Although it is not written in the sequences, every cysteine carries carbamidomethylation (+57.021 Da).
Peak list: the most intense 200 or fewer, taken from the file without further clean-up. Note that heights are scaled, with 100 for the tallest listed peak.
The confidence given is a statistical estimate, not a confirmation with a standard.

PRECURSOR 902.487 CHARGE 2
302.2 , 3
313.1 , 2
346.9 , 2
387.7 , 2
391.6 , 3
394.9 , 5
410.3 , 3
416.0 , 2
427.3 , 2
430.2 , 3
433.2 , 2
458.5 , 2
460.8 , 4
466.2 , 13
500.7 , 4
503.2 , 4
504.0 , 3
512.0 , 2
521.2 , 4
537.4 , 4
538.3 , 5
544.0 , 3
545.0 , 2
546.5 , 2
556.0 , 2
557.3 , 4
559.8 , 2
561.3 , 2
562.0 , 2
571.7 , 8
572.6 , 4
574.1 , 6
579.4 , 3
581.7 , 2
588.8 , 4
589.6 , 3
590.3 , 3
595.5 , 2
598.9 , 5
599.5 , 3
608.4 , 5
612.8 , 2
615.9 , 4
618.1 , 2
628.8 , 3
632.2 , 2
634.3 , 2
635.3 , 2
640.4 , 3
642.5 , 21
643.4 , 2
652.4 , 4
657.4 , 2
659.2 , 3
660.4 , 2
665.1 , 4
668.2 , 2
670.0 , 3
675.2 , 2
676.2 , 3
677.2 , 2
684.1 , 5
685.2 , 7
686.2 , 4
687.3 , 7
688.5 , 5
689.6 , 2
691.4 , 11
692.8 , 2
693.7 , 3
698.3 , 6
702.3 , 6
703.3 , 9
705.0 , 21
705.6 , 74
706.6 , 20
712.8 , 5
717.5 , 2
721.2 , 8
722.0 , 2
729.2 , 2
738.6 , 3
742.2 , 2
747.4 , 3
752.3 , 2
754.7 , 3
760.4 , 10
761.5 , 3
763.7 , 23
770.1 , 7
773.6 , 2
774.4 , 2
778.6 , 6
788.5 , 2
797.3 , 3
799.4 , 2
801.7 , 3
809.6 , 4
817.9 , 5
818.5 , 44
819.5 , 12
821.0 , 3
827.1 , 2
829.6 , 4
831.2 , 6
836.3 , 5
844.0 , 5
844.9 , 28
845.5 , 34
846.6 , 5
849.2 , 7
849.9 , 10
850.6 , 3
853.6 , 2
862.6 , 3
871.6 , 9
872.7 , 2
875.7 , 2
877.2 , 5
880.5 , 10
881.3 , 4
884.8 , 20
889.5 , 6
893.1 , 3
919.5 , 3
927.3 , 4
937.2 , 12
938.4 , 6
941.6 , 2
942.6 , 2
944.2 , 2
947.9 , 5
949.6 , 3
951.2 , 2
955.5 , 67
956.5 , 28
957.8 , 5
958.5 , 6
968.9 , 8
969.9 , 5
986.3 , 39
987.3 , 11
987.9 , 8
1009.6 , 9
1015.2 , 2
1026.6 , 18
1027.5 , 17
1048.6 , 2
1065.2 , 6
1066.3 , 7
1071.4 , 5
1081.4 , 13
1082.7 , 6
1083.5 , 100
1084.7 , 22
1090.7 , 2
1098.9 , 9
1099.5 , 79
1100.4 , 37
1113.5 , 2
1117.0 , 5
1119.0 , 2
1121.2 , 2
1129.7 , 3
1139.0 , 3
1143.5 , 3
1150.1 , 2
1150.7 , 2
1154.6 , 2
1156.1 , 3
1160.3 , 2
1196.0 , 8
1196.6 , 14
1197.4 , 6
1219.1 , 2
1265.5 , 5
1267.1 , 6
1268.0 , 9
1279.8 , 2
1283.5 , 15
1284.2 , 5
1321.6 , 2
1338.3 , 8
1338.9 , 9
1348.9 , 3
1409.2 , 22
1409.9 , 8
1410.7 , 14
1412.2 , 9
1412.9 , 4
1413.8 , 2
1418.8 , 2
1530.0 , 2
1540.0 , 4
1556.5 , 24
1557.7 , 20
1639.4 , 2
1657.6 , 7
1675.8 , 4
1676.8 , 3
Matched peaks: 466.2 [y4]; 503.2 [b4-H2O]; 521.2 [b4]; 642.5 [y13²⁺]; 703.3 [b6-H2O]; 705.6 [b14²⁺ or y7]; 721.2 [b6]; 760.4 [b7-H2O]; 761.5 [b7-H2O isotope]; 763.7 [y15²⁺]; 818.5 [y8]; 819.5 [y8 isotope]; 844.9 [y16²⁺]; 955.5 [y9]; 956.5 [y9 isotope]; 986.3 [b9]; 987.3 [b9 isotope]; 1009.6 [y10-NH3]; 1026.6 [y10]; 1081.4 [b10-H2O]; 1083.5 [y11]; 1099.5 [b10]; 1100.4 [b10 isotope]; 1196.6 [y12 or b11]; 1283.5 [y13]; 1556.5 [b15]; 1557.7 [b15 isotope]
Peptide matches:
* DYLESLGAHLPAAAFTK - 99%
Molecular formula: C83H126N20O25
Monoisotopic mass: 1802.9203 Da
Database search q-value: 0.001
Protein: Os02g0100300 protein (Os02g0100300, Q67IX4)
Species: Oryza sativa
Precursor neutral mass: 1802.959 Da
Order not fixed by the main ion series: L3-E4, S5-L6, P11-A13, A14-F15, T16-K17

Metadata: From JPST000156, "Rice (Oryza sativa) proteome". Species sampled: Oryza sativa. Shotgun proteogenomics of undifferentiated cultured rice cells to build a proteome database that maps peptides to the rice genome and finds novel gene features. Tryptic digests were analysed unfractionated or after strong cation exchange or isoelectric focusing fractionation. Sample details: material: undifferentiated cultured cells; extract: tryptic digest; fraction: SCX fraction 5. The digesting enzyme was trypsin. Instrument for these spectra: LTQ Orbitrap. Fragment m/z values are accurate only to about 0.5.